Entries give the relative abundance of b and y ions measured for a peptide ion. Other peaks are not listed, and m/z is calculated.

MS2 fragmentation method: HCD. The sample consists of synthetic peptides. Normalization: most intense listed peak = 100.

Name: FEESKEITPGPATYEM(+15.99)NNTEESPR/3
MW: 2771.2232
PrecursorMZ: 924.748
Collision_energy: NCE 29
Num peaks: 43
175.119 8 y1
272.172 47 y2
277.118 44 b2
359.204 62 y3
406.161 13 b3
482.735 2 b8 2+
488.246 33 y4
493.193 9 b4
547.233 6 y9 2+
559.772 5 b10 2+
608.298 2 b11 2+
611.754 4 y10 2+
617.289 32 y5
621.288 10 b5
643.817 6 b12 2+
693.286 3 y11 2+
694.341 5 b13 2+
718.337 37 y6
743.809 4 y12 2+
750.330 35 b6
775.872 2 b14 2+
827.854 19 y14 2+
832.380 35 y7
856.365 8 y15 2+
863.415 54 b7
904.891 100 y16 2+
913.911 2 b16 2+
946.422 82 y8
955.415 18 y17 2+
964.462 89 b8
1061.515 3 b9
1093.458 42 y9
1118.536 26 b10
1207.521 3 b21 2+
1222.500 49 y10
1248.563 3 y22 2+
1286.626 12 b12
1385.564 30 y11
1486.611 17 y12
1550.737 4 b14
1557.649 5 y13
1654.701 3 y14
1679.780 2 b15

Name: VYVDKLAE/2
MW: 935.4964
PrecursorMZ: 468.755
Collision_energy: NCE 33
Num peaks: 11
148.060 21 y1
219.098 9 y2
263.139 66 b2
332.182 8 y3
362.207 2 b3
460.277 30 y4
575.304 56 y5
674.372 100 y6
718.413 4 b6
789.451 2 b7
837.435 32 y7

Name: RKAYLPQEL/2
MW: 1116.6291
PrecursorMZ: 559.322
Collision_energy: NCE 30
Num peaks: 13
132.102 12 y1
261.145 7 y2
365.224 13 b6 2+
389.203 4 y3
429.253 36 b7 2+
486.256 48 y4
493.775 67 b8 2+
519.304 10 b4
599.340 5 y5
632.388 100 b5
729.441 6 b6
857.499 43 b7
986.542 7 b8

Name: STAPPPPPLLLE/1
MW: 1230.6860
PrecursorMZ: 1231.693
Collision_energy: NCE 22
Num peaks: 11
454.230 1 b5
551.282 2 b6
648.335 1 b7
681.418 2 y6
778.471 11 y7
858.472 2 b9
875.524 15 y8
971.556 7 b10
972.576 100 y9
1043.614 8 y10
1084.640 7 b11

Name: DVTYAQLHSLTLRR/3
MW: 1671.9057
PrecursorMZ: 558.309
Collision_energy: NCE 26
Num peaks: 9
175.119 2 y1
215.103 19 b2
316.150 7 b3
441.767 3 y7 2+
498.309 3 y8 2+
562.338 10 y9 2+
597.857 37 y10 2+
679.389 37 y11 2+
729.912 100 y12 2+

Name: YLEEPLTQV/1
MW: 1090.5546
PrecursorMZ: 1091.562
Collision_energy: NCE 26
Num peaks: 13
246.145 4 y2
277.155 5 b2
347.193 9 y3
406.197 5 b3
535.240 13 b4
557.329 100 y5
632.293 7 b5
686.372 8 y6
745.377 16 b6
815.415 3 y7
846.424 20 b7
928.499 1 y8
974.483 20 b8

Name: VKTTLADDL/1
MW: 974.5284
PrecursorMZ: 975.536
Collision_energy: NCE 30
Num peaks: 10
228.171 51 b2
329.218 23 b3
430.266 45 b4
433.193 32 y4
543.350 82 b5
546.277 26 y5
614.387 89 b6
647.325 33 y6
729.414 100 b7
844.441 83 b8